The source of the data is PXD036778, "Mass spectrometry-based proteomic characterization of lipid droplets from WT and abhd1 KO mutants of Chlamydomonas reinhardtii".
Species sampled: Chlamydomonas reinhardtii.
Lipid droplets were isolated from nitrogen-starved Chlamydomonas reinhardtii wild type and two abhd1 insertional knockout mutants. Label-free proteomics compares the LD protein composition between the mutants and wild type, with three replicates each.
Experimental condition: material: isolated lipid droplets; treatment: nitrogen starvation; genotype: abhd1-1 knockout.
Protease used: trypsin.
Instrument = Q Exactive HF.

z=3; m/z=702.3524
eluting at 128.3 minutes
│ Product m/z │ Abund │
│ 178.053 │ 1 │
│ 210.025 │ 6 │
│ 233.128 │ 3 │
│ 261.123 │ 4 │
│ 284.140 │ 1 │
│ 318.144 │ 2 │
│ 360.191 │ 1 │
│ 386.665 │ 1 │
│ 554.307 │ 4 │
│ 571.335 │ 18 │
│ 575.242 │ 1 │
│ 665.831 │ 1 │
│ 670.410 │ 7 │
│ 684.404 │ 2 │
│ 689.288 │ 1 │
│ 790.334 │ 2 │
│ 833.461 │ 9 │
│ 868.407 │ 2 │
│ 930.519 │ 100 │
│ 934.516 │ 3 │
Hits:
- VW(+31.99)EQNTQGSIPYVPWLR	highly likely
Calculated mass: 2104.0378 Da | Error: -1.1 ppm | Matched intensity: 90% | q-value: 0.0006 | Precursor neutral mass: 2104.035 Da
Assignments: 233.128: internal PY-CO; 261.123: internal PY; 284.140: internal PW; 318.144: b2; 360.191: internal PYV; 554.307: y4-NH3; 571.335: y4; 575.242: b4; 670.410: y5; 689.288: b5; 790.334: b6; 833.461: y6; 930.519: y7